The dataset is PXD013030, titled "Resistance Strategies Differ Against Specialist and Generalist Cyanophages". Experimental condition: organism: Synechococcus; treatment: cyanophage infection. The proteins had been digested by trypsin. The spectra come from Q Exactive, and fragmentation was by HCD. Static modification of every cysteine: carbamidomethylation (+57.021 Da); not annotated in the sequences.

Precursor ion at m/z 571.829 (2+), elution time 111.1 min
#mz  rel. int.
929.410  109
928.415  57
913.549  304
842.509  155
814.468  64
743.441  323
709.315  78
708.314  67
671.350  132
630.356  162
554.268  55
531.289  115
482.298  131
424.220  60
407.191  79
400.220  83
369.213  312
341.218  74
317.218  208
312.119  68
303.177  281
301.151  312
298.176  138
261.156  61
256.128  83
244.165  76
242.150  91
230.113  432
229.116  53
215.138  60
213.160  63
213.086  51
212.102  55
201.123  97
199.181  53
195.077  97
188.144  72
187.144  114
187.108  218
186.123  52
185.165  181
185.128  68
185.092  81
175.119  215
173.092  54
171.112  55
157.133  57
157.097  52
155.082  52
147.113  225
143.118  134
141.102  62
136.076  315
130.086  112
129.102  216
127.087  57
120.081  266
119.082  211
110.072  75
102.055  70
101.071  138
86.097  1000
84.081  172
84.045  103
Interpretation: TQAVLVLDQR
Est. probability: 99%
Elemental formula: C49H87N15O16; Neutral mass: 1141.643 Da; Order not shown by the fragments: T1-Q2, L7-D8
Identified fragments: {"imm. L/I": 86.097, "b2": 230.113, "y6": 743.441, "b3": 301.151, "y8": 913.549, "y2": 303.177, "y1": 175.119, "y5": 630.356, "y7": 842.509, "imm. Q": 101.071, "y4": 531.289, "imm. Q-NH3": 84.045, "b4": 400.220, "b2-H2O": 212.102, "b2-NH3": 213.086}